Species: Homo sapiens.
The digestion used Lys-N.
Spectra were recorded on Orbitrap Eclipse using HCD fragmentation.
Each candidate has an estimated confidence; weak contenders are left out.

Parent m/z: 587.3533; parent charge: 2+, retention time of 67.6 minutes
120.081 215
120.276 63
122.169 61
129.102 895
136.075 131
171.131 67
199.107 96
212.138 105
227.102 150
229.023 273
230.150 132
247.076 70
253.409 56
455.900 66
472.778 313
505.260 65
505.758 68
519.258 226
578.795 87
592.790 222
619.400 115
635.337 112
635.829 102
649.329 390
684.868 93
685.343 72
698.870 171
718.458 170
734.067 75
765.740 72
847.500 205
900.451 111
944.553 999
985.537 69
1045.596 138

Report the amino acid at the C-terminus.
Residue: alanine (A).

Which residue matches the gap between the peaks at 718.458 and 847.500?
Here the gap is 129.042, a match for glutamate (E) with its residue mass of 129.043.

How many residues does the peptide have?
Residue count: 10.

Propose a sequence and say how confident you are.
KTPEVIRLFA - 99%

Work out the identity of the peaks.
718.458 is y6, 847.500 is y7, 944.553 is y8, 472.778 is y8++, 1045.596 is y9, 230.150 is b2, 212.138 is b2-H2O, 120.081 is imm(F)